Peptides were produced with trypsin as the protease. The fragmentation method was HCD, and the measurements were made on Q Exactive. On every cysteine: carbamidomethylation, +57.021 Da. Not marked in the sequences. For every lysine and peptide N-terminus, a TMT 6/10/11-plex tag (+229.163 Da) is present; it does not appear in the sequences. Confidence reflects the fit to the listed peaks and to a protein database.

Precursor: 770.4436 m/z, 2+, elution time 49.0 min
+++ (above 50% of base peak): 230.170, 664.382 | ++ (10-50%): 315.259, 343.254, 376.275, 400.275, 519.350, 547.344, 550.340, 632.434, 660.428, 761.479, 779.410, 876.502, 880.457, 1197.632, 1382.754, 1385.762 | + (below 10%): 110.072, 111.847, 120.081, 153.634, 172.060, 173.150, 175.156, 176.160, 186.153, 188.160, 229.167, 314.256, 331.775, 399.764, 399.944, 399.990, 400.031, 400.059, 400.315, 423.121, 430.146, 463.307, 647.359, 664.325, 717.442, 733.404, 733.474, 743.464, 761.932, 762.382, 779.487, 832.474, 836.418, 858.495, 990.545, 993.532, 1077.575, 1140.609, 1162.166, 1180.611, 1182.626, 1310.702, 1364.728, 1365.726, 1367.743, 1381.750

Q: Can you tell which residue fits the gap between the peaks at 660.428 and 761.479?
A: The spacing comes out at 101.051. That corresponds to threonine (T), residue mass 101.048.

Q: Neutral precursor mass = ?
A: M = (m/z − 1.00728) × 2 = 1538.873 Da.

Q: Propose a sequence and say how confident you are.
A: LGFITN(+0.98)NSSK
Estimated probability: 0.99

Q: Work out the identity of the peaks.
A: 376.275: y1 | 463.307: y2 | 550.340: y3 | 664.382: y4 | 779.410: y5 | 880.457: y6 | 993.532: y7 | 1140.609: y8 | 1197.632: y9 | 343.254: b1 | 400.275: b2 | 547.344: b3 | 660.428: b4 | 761.479: b5 | 876.502: b6 | 990.545: b7 | 1077.575: b8 | 647.359: y4-17 | 762.382: y5-17 | 1180.611: y9-17 | 743.464: b5-18 | 858.495: b6-18 | 315.259: a1 | 519.350: a3 | 632.434: a4 | 761.932: parent-17^2 | 120.081: immonium F | 230.170: intact tag

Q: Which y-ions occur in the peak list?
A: y1, y2, y3, y4, y5, y6, y7, y8 and y9.

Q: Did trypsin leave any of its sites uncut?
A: Zero missed sites.